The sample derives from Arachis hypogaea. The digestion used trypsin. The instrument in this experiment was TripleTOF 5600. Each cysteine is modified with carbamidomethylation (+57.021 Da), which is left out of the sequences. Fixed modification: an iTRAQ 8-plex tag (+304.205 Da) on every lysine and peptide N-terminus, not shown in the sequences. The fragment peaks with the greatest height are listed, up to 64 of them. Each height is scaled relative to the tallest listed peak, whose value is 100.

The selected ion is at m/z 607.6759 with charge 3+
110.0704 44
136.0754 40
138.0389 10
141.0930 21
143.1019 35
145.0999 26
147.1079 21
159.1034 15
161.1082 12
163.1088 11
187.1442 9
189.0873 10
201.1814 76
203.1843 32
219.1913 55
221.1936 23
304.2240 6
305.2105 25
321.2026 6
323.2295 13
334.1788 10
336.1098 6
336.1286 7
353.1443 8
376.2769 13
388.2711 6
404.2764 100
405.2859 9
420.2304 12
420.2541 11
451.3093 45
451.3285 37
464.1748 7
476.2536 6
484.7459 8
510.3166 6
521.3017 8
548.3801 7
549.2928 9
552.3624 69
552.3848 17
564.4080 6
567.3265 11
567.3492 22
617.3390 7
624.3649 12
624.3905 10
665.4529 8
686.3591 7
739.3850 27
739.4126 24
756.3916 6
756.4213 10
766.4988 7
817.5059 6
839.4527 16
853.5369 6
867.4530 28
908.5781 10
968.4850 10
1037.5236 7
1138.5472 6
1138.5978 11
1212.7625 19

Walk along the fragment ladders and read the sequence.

Precursor m/z = 607.6759, charge = 3+, neutral mass = 1820.006 Da.

For the y series, read from the C-terminus and start from water plus a proton (19.018):
y1 451.3093: +432.2915 = K(+304.21)
y2 552.3624: +101.0531 = T
y3 665.4529: +113.0905 = L/I
y4 766.4988: +101.0459 = T
y5 853.5369: +87.0381 = S
From the last y ion to the whole peptide (MH+): 967.48 = residues not identified by this step

b-ion ladder, read starting at the N-terminus, from a single proton (1.007):
b1 404.2764: +403.2691 = V with the terminal +304.21
b2 567.3492: +163.0728 = Y
b3 624.3649: +57.0157 = G
b4 739.3850: +115.0201 = D
b5 867.4530: +128.0680 = Q
b6 968.4850: +101.0320 = T

The assignment is VYGDQTSTITK, and calculation gives its mass as 1820.014 Da. Note that the steps do not separate L from I.

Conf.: 99%
Ion assignments:
| m/z | ion |
|---|---|
| 136.0754 | immonium Y |
| 305.2105 | tag ion |
| 404.2764 | b1 |
| 451.3093 | y1 |
| 464.1748 | internal YGDQ |
| 552.3624 | y2 |
| 567.3492 | b2 |
| 624.3649 | b3 |
| 665.4529 | y3 |
| 739.3850 | b4 |
| 766.4988 | y4 |
| 839.4527 | a5 |
| 853.5369 | y5 |
| 867.4530 | b5 |
| 968.4850 | b6 |
| 1037.5236 | b7-H2O |
| 1138.5472 | b8-H2O |